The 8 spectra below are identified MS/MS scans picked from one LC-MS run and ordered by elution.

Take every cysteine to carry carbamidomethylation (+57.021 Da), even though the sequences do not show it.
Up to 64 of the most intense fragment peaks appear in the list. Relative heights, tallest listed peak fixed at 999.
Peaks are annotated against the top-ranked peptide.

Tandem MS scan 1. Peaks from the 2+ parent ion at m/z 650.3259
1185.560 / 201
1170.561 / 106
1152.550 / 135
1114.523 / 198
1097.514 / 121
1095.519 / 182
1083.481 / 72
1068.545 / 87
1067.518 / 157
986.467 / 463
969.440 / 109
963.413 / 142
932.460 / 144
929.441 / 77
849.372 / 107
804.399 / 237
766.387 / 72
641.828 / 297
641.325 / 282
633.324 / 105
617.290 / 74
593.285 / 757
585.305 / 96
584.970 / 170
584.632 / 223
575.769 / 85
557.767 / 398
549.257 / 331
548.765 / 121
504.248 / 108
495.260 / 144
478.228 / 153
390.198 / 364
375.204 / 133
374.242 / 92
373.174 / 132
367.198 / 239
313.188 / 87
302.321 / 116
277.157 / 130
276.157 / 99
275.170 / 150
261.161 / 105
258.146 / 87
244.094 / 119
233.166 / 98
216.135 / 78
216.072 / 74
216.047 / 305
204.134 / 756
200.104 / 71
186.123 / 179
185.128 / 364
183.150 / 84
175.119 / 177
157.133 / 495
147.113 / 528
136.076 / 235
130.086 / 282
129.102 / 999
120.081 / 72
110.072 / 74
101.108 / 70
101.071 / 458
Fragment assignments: 129.102 = y_1-H2O, 593.285 = y_10²⁺, 204.134 = y_2, 147.113 = y_1, 157.133 = a_2, 986.467 = y_8, 101.071 = immonium Q, 557.767 = y_9²⁺, 185.128 = b_2, 549.257 = y_9-NH3²⁺, 130.086 = y_1-NH3, 367.198 = y_3, 804.399 = b_7, 136.076 = immonium Y, 1185.560 = y_10, 1114.523 = y_9, 1095.519 = b_9, 186.123 = y_2-H2O, 478.228 = y_4-NH3, 495.260 = y_4, 932.460 = b_8, 1152.550 = b_10, 548.765 = y_9-H2O²⁺, 244.094 = DQ internal, 969.440 = y_8-NH3, 313.188 = b_3, 929.441 = y_7, 766.387 = y_6, 200.104 = AQ internal, 101.108 = immonium K
Peptide call: IAQGYRDQYGK as its M+1 isotope - 99%
Bond coverage: 9 of 10

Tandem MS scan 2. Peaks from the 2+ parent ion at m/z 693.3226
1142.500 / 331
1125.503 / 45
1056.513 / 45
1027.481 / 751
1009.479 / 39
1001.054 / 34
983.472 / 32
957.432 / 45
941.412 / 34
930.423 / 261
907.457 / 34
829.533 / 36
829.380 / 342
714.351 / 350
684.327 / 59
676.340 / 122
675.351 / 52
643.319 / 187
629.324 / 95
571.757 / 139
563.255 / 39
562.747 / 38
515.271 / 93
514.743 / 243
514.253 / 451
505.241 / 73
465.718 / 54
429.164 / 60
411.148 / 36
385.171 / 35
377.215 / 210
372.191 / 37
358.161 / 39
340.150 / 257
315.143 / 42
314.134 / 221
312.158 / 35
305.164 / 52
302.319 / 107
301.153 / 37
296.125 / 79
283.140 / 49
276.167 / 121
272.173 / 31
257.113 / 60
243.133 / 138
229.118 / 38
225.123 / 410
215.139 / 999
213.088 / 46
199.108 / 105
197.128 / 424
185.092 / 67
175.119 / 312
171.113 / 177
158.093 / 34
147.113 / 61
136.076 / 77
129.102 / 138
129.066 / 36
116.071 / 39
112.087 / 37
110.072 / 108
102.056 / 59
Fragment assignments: 215.139 = a_2, 1027.481 = y_9, 225.123 = b_2-H2O, 714.351 = y_6, 829.380 = y_7, 1142.500 = y_10, 175.119 = y_1, 930.423 = y_8, 340.150 = b_3-H2O, 314.134 = DPT internal, 377.215 = y_3, 643.319 = y_5, 171.113 = PT-CO internal, 571.757 = y_10²⁺, 243.133 = b_2, 276.167 = y_2, 110.072 = immonium H, 199.108 = PT internal, 296.125 = DPT-H2O internal, 505.241 = y_9-H2O²⁺, 185.092 = DP-CO internal, 429.164 = DPTD internal, 102.056 = a_1, 465.718 = y_8²⁺, 213.088 = DP internal, 1009.479 = y_9-H2O, 358.161 = b_3, 229.118 = ID internal, 562.747 = y_10-H2O²⁺, 112.087 = immonium R-NH3, 385.171 = PTDA internal, 158.093 = y_1-NH3
Peptide call: EIDPTDAEHTTR as its M+1 isotope - 99%
Bond coverage: 9 of 11
Species: Giardia duodenalis

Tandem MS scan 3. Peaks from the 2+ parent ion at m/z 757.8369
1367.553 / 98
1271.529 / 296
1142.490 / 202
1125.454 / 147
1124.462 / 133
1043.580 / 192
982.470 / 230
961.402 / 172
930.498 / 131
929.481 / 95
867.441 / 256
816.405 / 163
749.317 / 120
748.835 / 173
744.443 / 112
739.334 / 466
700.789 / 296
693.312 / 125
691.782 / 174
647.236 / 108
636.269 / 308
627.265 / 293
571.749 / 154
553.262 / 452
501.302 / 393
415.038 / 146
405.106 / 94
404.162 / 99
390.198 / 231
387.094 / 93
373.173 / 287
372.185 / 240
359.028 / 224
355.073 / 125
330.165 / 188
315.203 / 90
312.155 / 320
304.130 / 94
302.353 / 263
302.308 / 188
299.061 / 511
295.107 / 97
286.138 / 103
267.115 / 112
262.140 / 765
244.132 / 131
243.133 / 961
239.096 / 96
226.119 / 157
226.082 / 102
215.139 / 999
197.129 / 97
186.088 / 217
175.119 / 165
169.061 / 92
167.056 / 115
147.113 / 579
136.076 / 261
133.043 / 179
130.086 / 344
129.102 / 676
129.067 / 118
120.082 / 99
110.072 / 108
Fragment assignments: 215.139 = a_2, 243.133 = b_2, 262.140 = y_2, 129.102 = y_1-H2O, 147.113 = y_1, 739.334 = y_5, 553.262 = y_4, 130.086 = y_1-NH3, 636.269 = y_9²⁺, 1271.529 = y_9, 700.789 = y_10²⁺, 627.265 = y_9-H2O²⁺, 373.173 = y_3-NH3, 136.076 = immonium Y, 867.441 = y_6, 372.185 = y_3-H2O, 390.198 = y_3, 982.470 = y_7, 1142.490 = y_8, 133.043 = immonium C(cam), 691.782 = y_10-H2O²⁺, 961.402 = b_7, 571.749 = y_8²⁺, 1125.454 = y_8-NH3, 1124.462 = b_8, 244.132 = y_2-H2O, 647.236 = b_5, 404.162 = CDK internal, 1367.553 = b_10, 405.106 = ECD internal, 387.094 = ECD-H2O internal
Peptide call: LEECDKWYQDK as its M+1 isotope - 99%
Bond coverage: 10 of 10
Species: Giardia duodenalis

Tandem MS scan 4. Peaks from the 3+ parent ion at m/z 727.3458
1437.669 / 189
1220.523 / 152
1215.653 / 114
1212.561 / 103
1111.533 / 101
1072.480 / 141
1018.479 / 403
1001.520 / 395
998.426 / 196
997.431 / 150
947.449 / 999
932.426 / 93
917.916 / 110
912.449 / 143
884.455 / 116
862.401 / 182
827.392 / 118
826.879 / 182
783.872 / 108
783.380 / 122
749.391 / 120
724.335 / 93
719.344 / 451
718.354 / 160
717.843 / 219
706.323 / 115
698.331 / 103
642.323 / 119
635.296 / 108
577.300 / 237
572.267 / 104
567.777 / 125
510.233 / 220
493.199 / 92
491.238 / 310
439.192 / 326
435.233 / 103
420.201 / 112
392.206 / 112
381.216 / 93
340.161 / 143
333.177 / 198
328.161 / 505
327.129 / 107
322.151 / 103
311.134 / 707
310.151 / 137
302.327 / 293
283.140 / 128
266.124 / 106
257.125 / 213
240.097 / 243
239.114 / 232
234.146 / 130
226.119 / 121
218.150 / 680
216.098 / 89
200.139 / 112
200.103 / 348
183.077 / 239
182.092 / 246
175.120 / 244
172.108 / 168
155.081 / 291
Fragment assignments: 947.449 = y_9, 311.134 = b_3-NH3, 218.150 = y_2, 328.161 = b_3, 719.344 = y_15²⁺, 1018.479 = y_10, 200.103 = b_2, 439.192 = b_4-NH3, 491.238 = PGAGHA internal, 155.081 = PG internal, 182.092 = b_2-H2O, 183.077 = b_2-NH3, 577.300 = y_5, 510.233 = b_5-NH3, 257.125 = QQ internal, 333.177 = y_3, 1437.669 = y_15, 826.879 = y_18²⁺, 862.401 = y_19²⁺, 172.108 = a_2, 310.151 = b_3-H2O, 283.140 = GAPG internal, 783.380 = y_17²⁺, 226.119 = GAP internal, 420.201 = PGAGH internal, 200.139 = y_2-H2O, 917.916 = y_20-NH3²⁺, 266.124 = AGH internal, 572.267 = b_13-H2O²⁺, 1212.561 = y_12, 724.335 = b_8-H2O, 216.098 = ASG internal
Peptide call: QAQQASGAPGAGHAPSADMLDAK as its M+1 isotope - 99%
Bond coverage: 12 of 22

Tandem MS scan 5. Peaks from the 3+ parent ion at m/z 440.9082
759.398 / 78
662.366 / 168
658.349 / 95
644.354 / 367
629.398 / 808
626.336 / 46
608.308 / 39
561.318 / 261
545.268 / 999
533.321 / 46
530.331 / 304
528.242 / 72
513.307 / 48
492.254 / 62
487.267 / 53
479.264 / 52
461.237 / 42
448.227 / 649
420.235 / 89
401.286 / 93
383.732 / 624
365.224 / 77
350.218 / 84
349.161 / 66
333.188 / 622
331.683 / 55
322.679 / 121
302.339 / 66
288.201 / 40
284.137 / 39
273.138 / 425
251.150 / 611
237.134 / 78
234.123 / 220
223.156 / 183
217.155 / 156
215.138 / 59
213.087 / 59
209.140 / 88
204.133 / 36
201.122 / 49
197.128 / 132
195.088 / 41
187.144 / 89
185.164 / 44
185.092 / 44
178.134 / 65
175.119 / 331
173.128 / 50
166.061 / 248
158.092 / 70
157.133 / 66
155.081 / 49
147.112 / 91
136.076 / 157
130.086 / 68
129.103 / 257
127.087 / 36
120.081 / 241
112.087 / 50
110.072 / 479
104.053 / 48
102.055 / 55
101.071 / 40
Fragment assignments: 545.268 = y_5, 448.227 = b_5, 333.188 = y_3, 110.072 = immonium H, 273.138 = y_5²⁺, 644.354 = b_7-H2O, 175.119 = y_1, 561.318 = b_6, 662.366 = b_7, 197.128 = LT-H2O internal, 322.679 = b_7-H2O²⁺, 658.349 = y_6, 187.144 = LT-CO internal, 420.235 = a_5, 759.398 = y_7, 528.242 = y_5-NH3, 158.092 = y_1-NH3, 349.161 = b_4, 215.138 = LT internal, 213.087 = PD internal, 331.683 = b_7²⁺, 112.087 = immonium R-NH3, 155.081 = GP internal, 533.321 = a_6, 185.092 = PD-CO internal, 195.088 = b_2, 127.087 = GP-CO internal
Peptide call: HGPGVLTLPDGTR as its M+1 isotope - 99%
Bond coverage: 8 of 12
Species: Giardia duodenalis

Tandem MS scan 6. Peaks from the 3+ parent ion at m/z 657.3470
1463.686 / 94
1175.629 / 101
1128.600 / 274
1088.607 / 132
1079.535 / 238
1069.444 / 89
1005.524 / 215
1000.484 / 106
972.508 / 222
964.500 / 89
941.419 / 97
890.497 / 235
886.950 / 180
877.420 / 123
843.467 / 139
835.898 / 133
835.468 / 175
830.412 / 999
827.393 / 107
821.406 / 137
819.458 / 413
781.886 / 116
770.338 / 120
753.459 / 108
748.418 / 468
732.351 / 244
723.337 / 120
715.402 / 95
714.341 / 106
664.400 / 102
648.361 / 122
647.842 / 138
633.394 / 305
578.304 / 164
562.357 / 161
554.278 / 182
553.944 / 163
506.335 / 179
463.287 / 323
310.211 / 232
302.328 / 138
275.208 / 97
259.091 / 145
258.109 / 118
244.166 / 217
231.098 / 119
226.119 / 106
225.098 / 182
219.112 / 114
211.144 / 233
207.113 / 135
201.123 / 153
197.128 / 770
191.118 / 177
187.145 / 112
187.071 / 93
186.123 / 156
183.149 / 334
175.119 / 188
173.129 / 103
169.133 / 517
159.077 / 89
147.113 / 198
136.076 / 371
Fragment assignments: 830.412 = y_17²⁺, 197.128 = b_2, 169.133 = a_2, 748.418 = y_7, 819.458 = y_8, 183.149 = PL-CO internal, 463.287 = y_4, 633.394 = y_6, 732.351 = y_15²⁺, 1079.535 = b_11, 890.497 = y_9, 211.144 = PL internal, 310.211 = b_3, 1005.524 = y_10, 147.113 = y_1, 554.278 = y_17³⁺ isotope, 886.950 = y_18²⁺, 506.335 = b_5, 835.468 = b_9, 553.944 = y_17³⁺, 562.357 = y_5, 821.406 = y_17-H2O²⁺, 723.337 = y_15-H2O²⁺, 258.109 = DAA internal, 781.886 = y_16²⁺, 664.400 = b_7, 275.208 = y_2, 1463.686 = y_15, 187.071 = DA internal, 159.077 = GT internal, 964.500 = b_10
Peptide call: VPLPVGTGNEDAADAVSTKK as its M+1 isotope - 99%
Bond coverage: 15 of 19

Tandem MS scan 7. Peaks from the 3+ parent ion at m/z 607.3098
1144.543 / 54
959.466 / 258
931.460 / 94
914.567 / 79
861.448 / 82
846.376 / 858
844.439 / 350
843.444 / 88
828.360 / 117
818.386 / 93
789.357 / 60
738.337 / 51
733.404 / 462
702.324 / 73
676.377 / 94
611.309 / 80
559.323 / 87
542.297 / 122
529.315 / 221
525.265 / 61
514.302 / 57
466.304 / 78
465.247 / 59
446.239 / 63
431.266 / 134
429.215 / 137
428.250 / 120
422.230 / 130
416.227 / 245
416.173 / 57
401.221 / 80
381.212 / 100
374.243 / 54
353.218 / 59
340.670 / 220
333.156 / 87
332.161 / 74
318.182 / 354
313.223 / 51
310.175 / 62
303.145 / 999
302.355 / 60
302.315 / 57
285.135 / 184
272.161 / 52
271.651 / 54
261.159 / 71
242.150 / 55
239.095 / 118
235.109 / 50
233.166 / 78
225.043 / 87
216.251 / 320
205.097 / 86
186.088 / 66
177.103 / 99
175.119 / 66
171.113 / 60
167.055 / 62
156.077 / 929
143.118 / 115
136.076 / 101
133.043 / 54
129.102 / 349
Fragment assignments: 303.145 = y_2, 156.077 = y_1, 846.376 = b_8, 733.404 = y_6, 318.182 = GFL internal, 844.439 = y_7-NH3, 959.466 = b_9, 416.227 = y_3, 529.315 = y_4, 285.135 = y_2-H2O, 431.266 = GFLI internal, 542.297 = b_5, 428.250 = b_4, 828.360 = b_8-H2O, 143.118 = GL-CO internal, 177.103 = GF-CO internal, 931.460 = a_9, 676.377 = y_5, 818.386 = a_8, 333.156 = QGF internal, 205.097 = GF internal, 233.166 = FL-CO internal, 702.324 = b_6, 261.159 = FL internal, 186.088 = QG internal, 446.239 = LQGF internal, 525.265 = b_5-NH3, 171.113 = GL internal, 789.357 = b_7, 514.302 = a_5, 242.150 = LQ internal, 271.651 = b_5²⁺, 133.043 = immonium C(cam), 374.243 = FLI internal, 1144.543 = b_11, 313.223 = b_3
Peptide call: KLADNCSGLQGFLIFH - 99%
Bond coverage: 13 of 15
Species: Giardia duodenalis

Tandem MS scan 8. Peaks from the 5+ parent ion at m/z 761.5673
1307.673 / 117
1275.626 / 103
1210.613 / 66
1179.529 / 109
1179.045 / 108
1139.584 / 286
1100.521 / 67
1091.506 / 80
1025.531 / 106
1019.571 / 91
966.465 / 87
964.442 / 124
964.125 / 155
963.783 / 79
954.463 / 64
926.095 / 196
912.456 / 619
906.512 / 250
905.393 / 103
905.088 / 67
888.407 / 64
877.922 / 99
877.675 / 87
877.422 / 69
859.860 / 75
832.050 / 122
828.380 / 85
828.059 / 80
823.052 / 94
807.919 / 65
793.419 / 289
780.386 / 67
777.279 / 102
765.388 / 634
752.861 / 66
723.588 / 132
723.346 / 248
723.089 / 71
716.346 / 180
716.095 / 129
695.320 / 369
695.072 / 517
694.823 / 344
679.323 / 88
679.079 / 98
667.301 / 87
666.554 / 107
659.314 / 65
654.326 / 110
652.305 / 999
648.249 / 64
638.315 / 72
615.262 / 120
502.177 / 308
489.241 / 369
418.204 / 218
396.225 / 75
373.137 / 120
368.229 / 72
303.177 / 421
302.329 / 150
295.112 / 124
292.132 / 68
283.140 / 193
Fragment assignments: 652.305 = y_6, 765.388 = y_7, 912.456 = y_8, 303.177 = y_3, 489.241 = y_5, 1139.584 = y_10, 418.204 = y_4, 926.095 = b_24³⁺, 283.140 = PAN internal, 964.125 = b_25³⁺ isotope, 295.112 = b_2, 832.050 = b_21³⁺, 1307.673 = y_12, 1179.045 = b_20²⁺, 1025.531 = y_9, 905.393 = b_7, 777.279 = b_6, 963.783 = b_25³⁺, 396.225 = PANI internal, 859.860 = b_14²⁺, 1210.613 = y_11, 807.919 = y_15²⁺, 648.249 = b_5
Peptide call: FM[Oxidation]HSEEKPDTELEEFAHLGIHPANIFLYADGAR as its M+3 isotope - 99%
Bond coverage: 17 of 32

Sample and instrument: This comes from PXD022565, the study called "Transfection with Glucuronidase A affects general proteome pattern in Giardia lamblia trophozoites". The sample derives from Giardia duodenalis assemblage B. Sample details: strain: WBC6; material: trophozoites; genotype: wild type (untransfected); medium: modified TYI-S-33. For digestion, trypsin was used. The instrument in this experiment was Q Exactive HF; ions were fragmented by HCD.